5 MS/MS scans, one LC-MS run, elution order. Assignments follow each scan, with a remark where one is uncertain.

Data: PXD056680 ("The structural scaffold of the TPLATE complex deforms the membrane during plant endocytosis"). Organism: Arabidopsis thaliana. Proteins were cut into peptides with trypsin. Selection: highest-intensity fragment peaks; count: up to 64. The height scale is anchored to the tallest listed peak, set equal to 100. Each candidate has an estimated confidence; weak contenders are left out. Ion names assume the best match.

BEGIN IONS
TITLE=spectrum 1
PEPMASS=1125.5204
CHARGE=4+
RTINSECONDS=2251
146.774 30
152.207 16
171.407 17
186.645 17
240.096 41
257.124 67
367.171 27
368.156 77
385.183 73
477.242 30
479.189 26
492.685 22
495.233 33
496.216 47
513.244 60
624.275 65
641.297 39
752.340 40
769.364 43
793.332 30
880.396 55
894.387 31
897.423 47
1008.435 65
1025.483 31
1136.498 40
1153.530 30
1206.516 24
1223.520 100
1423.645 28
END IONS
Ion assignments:
477.242	y4
793.332	y7 +NSD
894.387	y8 +T
1008.435	y9 +N
1136.498	y10 +Q
1223.520	y11 +S
1423.645	y13 +TV
257.124	b2 +QQ
385.183	b3 +Q
513.244	b4 +Q
641.297	b5 +Q
769.364	b6 +Q
897.423	b7 +Q
1025.483	b8 +Q
1153.530	b9 +Q
1206.516	y11-NH3
240.096	b2-NH3
367.171	b3-H2O
368.156	b3-NH3
495.233	b4-H2O
496.216	b4-NH3
624.275	b5-NH3
752.340	b6-NH3
880.396	b7-NH3
Candidate sequences: {"QQQQQQQQQQQQQQQQQQQQQQQQTVSQNTNSDQSSR picked at isotope +2": "85%"}
Modifications: none
Cleavages seen: 15 of 36

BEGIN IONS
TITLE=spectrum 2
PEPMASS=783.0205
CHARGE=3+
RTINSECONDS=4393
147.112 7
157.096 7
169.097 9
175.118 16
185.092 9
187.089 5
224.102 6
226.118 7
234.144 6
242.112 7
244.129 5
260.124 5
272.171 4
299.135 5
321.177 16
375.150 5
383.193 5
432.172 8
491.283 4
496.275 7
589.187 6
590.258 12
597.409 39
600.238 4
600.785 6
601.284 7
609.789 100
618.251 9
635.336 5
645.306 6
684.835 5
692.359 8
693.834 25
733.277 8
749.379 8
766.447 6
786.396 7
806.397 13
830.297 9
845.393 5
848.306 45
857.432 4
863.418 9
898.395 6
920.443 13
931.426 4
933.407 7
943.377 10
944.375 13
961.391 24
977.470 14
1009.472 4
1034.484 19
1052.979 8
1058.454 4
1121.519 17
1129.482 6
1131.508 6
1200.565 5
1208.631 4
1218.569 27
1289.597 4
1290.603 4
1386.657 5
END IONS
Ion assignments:
147.112	y1 +K
234.144	y2 +S
321.177	y3 +S
491.283	y5 +AV
635.336	y7 +GS
692.359	y8 +G
749.379	y9 +G
806.397	y10 +G
863.418	y11 +G
920.443	y12 +G
977.470	y13 +G
1034.484	y14 +G
1121.519	y15 +S
1218.569	y16 +P
609.789	y16^2+
1289.597	y17 +A
645.306	y17^2+
1386.657	y18 +P
693.834	y18^2+
260.124	b2 +(+57.02)-TT
375.150	b3 +D
432.172	b4 +G
618.251	b5 +W
733.277	b6 +D
848.306	b7 +D
961.391	b8 +L
1058.454	b9 +P
1129.482	b10 +A
1200.565	y16-H2O
600.785	y16-H2O^2+
684.835	y18-H2O^2+
242.112	b2-H2O
600.238	b5-H2O
830.297	b7-H2O
943.377	b8-H2O
590.258	a5
157.096	internal PS-CO
169.097	internal PA
185.092	internal PS
299.135	internal PSGG
601.284	y16-H2O^2+ isotope
1290.603	y17 isotope
Candidate sequences: {"(+57.02)-TTDGWDDLPAPSGGGGGGGGSAVSSK": "70%"}

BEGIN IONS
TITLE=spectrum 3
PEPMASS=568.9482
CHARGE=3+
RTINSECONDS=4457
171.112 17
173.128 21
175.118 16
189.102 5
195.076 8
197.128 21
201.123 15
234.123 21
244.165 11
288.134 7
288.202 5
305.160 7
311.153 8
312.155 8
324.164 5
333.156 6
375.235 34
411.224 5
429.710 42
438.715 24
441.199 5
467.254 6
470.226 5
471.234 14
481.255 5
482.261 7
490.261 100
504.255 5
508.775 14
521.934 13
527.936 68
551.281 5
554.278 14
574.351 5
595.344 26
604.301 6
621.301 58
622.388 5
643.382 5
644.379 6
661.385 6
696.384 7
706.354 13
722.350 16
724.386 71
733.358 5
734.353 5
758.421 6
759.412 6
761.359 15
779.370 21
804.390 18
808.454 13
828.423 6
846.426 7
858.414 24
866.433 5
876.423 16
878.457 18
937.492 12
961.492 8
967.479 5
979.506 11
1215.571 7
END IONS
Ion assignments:
175.118	y1 +R
288.202	y2 +L
375.235	y3 +S
490.261	y4 +D
621.301	y5 +M
311.153	y5^2+
722.350	y6 +T
779.370	y7 +G
876.423	y8 +P
438.715	y8^2+
171.112	b2 +AV
1215.571	b11
761.359	y7-H2O
858.414	y8-H2O
429.710	y8-H2O^2+
173.128	internal SL-CO
201.123	internal SL
Candidate sequences: {"AVLMDLE(+57.02)PGTMDSLR": "20%", "(+57.02)-AVLMDLEPGTMDSLR": "20%", "(+57.02)-AVLMDLEPGTMDSIR": "20%", "AVLMD(+57.02)LEPGTMDSLR": "10%"}

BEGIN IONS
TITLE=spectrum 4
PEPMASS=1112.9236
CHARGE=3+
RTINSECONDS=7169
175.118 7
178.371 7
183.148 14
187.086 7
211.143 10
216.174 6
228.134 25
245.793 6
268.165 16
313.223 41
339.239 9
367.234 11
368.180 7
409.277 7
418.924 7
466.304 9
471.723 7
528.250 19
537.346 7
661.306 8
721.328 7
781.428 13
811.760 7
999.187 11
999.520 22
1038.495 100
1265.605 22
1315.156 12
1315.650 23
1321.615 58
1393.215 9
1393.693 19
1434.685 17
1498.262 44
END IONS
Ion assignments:
175.118	y1 +R
528.250	y4 +SHE
1038.495	y9
1321.615	y12 +PAD
661.306	y12^2+
1434.685	y13 +I
1265.605	y23^2+
1315.156	y24^2+ +V
1393.215	y26^2+ +GV
1498.262	y28^2+ +PI
228.134	b3 +LGG
183.148	internal IP-CO
211.143	internal IP
268.165	internal GIP
367.234	internal PIGV
466.304	internal PIGVV
1315.650	y24^2+ isotope
Candidate sequences: {"LGGIPIGVVAVETQTVMHVIPADPGQLDSHER picked at isotope +1": "90%"}
Modifications: none
Cleavages seen: 10 of 31

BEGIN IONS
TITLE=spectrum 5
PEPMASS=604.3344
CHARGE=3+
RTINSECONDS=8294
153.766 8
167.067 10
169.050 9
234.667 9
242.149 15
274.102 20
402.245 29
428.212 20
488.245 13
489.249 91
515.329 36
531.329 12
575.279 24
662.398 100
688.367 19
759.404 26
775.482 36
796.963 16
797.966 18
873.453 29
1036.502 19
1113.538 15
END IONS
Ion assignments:
402.245	y4
515.329	y5 +L
662.398	y6 +F
775.482	y7 +I
242.149	b2 +(+57.02)-LA
428.212	b4 +AD
575.279	b5 +F
688.367	b6 +L
759.404	b7 +A
873.453	b8 +N
1036.502	b9 +Y
Candidate sequences: {"(+57.02)-LAADFLANYIFLAVGR": "70%"}